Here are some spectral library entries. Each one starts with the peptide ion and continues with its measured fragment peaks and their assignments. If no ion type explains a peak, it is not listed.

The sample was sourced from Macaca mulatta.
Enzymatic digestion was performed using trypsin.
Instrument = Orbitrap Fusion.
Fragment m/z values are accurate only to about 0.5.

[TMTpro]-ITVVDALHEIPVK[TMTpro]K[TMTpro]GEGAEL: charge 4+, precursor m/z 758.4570
577.32 / 192 "b8²⁺",
618.40 / 124 "b3",
641.85 / 744 "b9²⁺",
698.39 / 463 "b10²⁺",
717.57 / 60 "b4",
818.46 / 999 "y10²⁺",
832.48 / 248 "b5",
833.58 / 113 "b5 M+1",
875.02 / 380 "y11²⁺",
903.48 / 206 "b6",
904.56 / 110 "b6 M+1",
939.51 / 200 "y12²⁺",
1008.06 / 201 "y13²⁺",
1016.57 / 293 "b7",
1017.61 / 138 "b7 M+1"
Confidence: almost certain, 99%

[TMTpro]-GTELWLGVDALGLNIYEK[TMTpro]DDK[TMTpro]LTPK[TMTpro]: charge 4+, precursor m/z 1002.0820
548.34 / 986 "y2",
549.36 / 225 "y2 M+1",
592.30 / 225 "b3",
649.37 / 253 "y3",
705.39 / 627 "b4",
891.49 / 794 "b5",
892.49 / 224 "b5 M+1",
919.91 / 926 "b15-H2O²⁺",
929.01 / 338 "b15²⁺ or y8²⁺",
1061.54 / 232 "b7",
1075.10 / 415 "b17²⁺ or y10²⁺",
1120.05 / 963 "b22³⁺",
1153.66 / 999 "b23³⁺",
1160.67 / 397 "b8",
1188.63 / 500 "y12²⁺",
1274.23 / 691 "y14²⁺",
1275.73 / 500 "b9",
1406.20 / 229 "b20²⁺",
1423.38 / 211 "y17²⁺"
Confidence: almost certain, 99%

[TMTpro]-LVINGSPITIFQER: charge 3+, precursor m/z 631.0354
304.14 / 41 "y2",
418.33 / 30 "b1",
432.25 / 98 "y3",
444.76 / 217 "y7-H2O²⁺ or b6²⁺",
484.29 / 83 "b7-H2O²⁺",
502.30 / 999 "y8²⁺",
517.39 / 210 "b2",
518.27 / 28 "b2 M+1",
545.80 / 44 "y9²⁺",
549.85 / 139 "b8²⁺",
574.31 / 127 "y10²⁺",
579.31 / 596 "y4",
580.32 / 174 "y4 M+1",
591.29 / 134 "b9-H2O²⁺",
600.33 / 120 "b9²⁺",
647.88 / 462 "b10-H2O²⁺",
656.85 / 90 "b10²⁺",
692.36 / 184 "y5",
693.28 / 47 "y5 M+1",
721.38 / 370 "b11-H2O²⁺",
730.37 / 137 "b11²⁺",
744.46 / 85 "b4",
793.37 / 307 "y6",
794.37 / 122 "y6 M+1",
801.47 / 69 "b5",
859.02 / 48 "b13²⁺",
870.47 / 59 "b6-H2O",
871.48 / 77 "b6-NH3",
888.51 / 626 "b6",
889.54 / 232 "b6 M+1",
906.47 / 54 "y7",
1003.51 / 517 "y8",
1004.55 / 215 "y8 M+1"
Confidence: almost certain, 99%

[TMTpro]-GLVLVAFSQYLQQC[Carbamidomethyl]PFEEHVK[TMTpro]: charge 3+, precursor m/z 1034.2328
451.41 / 232 "y1",
475.37 / 101 "b2",
574.42 / 153 "b3",
687.43 / 417 "y3 or b4",
786.56 / 329 "b5",
787.53 / 104 "b5 M+1",
816.56 / 141 "y4",
857.56 / 130 "b6",
941.45 / 181 "y12²⁺",
945.48 / 999 "y5",
956.53 / 97 "b14²⁺",
1004.68 / 226 "b7",
1091.57 / 99 "b8",
1092.56 / 156 "y6",
1122.71 / 132 "y15²⁺",
1189.60 / 479 "y7",
1190.64 / 265 "y7 M+1",
1264.11 / 139 "y18²⁺",
1349.71 / 238 "y8",
1382.87 / 215 "b10",
1383.98 / 129 "b10 M+1",
1477.76 / 110 "y9",
1478.76 / 87 "y9 M+1",
1495.87 / 279 "b11",
1496.86 / 99 "b11 M+1"
Confidence: almost certain, 99%